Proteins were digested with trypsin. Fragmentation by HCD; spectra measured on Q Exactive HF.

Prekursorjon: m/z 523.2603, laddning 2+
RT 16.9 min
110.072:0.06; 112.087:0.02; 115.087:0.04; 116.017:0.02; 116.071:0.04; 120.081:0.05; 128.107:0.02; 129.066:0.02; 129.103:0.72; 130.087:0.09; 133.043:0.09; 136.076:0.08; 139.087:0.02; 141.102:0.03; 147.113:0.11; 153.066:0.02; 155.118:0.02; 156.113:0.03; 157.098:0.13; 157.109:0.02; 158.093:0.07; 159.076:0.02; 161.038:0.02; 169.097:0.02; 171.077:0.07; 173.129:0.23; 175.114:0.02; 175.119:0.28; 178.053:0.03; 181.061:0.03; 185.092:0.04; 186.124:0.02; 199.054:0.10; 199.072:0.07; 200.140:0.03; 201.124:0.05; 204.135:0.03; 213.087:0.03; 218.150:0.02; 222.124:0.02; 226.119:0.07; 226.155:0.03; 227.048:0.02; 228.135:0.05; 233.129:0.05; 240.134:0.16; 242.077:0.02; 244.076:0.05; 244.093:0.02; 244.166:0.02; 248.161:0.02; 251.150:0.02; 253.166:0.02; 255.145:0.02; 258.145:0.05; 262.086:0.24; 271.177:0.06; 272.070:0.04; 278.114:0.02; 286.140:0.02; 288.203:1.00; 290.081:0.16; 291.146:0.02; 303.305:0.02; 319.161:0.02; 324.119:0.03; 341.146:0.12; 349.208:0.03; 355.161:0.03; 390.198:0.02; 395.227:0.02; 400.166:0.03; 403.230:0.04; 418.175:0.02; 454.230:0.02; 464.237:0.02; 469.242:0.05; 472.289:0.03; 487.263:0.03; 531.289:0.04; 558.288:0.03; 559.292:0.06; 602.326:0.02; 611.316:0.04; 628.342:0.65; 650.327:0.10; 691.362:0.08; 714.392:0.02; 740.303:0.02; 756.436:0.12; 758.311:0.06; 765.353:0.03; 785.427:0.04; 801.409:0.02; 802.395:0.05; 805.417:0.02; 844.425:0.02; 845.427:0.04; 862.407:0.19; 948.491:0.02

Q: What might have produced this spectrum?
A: C(cam)EKPQDIR, probability 99%

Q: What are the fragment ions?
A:
- 175.119: y1
- 288.203: y2
- 403.230: y3
- 531.289: y4
- 628.342: y5
- 756.436: y6
- 290.081: b2
- 418.175: b3
- 758.311: b6
- 157.109: y1-H2O
- 158.093: y1-NH3
- 271.177: y2-NH3
- 611.316: y5-NH3
- 272.070: b2-H2O
- 400.166: b3-H2O
- 740.303: b6-H2O
- 133.043: a1
- 262.086: a2
- 226.119: internal PQ
- 226.155: internal KP
- 240.134: internal EK-H2O
- 244.093: internal QD
- 258.145: internal EK
- 341.146: internal PQD
- 454.230: internal PQDI
- 469.242: internal KPQD
- 112.087: immonium R-NH3

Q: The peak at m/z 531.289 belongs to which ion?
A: The peak at m/z 531.289 is y4: the last 4 residues (QDIR), charge 1+.

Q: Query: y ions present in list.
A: y1, y2, y3, y4, y5 and y6.

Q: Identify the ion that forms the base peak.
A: Peak at m/z 288.203, assigned y2: the last 2 residues (IR), charge 1+.

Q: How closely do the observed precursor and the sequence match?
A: Compared with the calculated m/z (523.2584), the error amounts to +3.6 ppm.